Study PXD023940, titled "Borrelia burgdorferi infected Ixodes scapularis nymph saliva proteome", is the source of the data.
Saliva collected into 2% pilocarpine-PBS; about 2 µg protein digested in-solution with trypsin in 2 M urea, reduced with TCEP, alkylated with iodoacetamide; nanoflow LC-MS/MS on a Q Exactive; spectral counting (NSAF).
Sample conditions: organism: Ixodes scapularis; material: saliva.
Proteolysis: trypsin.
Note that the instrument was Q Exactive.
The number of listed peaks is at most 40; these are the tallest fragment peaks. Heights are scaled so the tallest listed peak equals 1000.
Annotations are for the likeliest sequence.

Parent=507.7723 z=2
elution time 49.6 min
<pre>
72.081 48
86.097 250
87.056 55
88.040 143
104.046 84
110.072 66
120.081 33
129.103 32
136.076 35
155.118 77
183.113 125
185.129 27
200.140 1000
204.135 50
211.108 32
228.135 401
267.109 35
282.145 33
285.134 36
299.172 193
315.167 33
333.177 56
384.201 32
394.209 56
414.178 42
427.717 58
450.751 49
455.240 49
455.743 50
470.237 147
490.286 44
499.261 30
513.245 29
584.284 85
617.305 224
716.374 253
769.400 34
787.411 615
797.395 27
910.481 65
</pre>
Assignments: 204.135 [y2], 333.177 [y3], 470.237 [y4], 617.305 [y5], 716.374 [y6], 787.411 [y7], 394.209 [y7^2+], 450.751 [y8^2+], 228.135 [b2], 299.172 [b3], 129.103 [y1-18], 315.167 [y3-18], 769.400 [y7-18], 211.108 [b2-17], 282.145 [b3-17], 87.056 [a1], 200.140 [a2], 499.261 [parent-17^2+], 185.129 [internal LA], 267.109 [internal HE], 285.134 [internal FH], 384.201 [internal VFH], 414.178 [internal FHE], 455.240 [internal AVFH], 513.245 [internal VFHE], 72.081 [immonium V], 86.097 [immonium L/I], 110.072 [immonium H], 120.081 [immonium F]
Peptide call: NLAVFHEGK (prob. 99%)
PTMs: none; Error: +0.6 ppm; Explained intensity: 83%; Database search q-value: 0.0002; Neutral mass: 1013.530 Da